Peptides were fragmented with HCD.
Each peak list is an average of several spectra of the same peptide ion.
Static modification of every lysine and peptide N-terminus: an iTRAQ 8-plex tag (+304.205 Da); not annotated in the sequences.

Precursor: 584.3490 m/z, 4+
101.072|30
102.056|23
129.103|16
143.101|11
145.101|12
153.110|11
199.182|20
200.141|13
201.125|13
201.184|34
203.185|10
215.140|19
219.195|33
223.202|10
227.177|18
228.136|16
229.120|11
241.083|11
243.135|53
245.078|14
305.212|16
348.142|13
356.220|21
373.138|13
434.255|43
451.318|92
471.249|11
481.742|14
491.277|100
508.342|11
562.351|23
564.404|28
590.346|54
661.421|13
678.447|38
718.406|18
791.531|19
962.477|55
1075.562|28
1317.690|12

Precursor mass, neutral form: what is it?
It comes to 2333.367 Da, via (m/z − 1.00728) × 4.

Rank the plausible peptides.
EGVQEDILEILLNLK
Estimated confidence: near certain
Not ruled out: none

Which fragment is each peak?
y1+ 451.318
y2+ 564.404
y3+ 678.447
y4+ 791.531
b1+ 434.255
b2+ 491.277
b3+ 590.346
b4+ 718.406
b6+ 962.477
b7+ 1075.562
b9+ 1317.690
y3-NH3+ 661.421
a3+ 562.351
internal IL-CO 199.182
internal VQ-CO 200.141
internal DI-CO 201.125
internal LE-CO 215.140
internal IL 227.177
internal VQ 228.136
internal DI 229.120
internal LE 243.135
internal ED 245.078
internal ILE 356.220
internal QED 373.138
internal EDIL 471.249
Imm-Q 101.072
Imm-E 102.056
whole tag 305.212

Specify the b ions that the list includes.
b1, b2, b3, b4, b6, b7 and b9.

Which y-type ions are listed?
y1, y2, y3 and y4.